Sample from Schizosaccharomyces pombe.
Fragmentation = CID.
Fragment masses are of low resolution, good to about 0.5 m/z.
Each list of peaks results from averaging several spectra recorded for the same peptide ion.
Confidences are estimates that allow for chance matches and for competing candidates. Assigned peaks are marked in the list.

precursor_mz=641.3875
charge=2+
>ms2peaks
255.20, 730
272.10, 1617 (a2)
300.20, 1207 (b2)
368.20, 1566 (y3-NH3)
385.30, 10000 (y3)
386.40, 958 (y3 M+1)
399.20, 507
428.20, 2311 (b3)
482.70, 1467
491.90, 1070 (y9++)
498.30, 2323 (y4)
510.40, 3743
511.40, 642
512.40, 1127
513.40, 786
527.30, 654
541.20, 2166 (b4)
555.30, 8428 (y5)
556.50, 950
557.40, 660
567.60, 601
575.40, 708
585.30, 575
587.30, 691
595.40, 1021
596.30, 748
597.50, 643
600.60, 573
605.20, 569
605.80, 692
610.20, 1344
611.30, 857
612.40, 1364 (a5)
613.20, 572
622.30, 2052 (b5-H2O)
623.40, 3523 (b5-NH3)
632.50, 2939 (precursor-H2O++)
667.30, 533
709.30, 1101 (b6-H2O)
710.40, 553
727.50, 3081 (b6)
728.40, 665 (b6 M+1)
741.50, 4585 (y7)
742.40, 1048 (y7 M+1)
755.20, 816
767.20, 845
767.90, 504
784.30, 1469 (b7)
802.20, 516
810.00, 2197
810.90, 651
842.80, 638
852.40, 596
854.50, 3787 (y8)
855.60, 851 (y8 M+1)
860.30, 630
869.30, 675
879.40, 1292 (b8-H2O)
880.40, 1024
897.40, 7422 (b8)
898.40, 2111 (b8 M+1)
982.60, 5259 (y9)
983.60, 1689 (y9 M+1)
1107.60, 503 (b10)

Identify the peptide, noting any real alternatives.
{"WIQLVSGLPLR": "98%"}

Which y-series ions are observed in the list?
y3, y4, y5, y7, y8 and y9.

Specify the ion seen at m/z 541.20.
That peak, m/z 541.20, is b4: the first 4 residues (WIQL), charge 1+.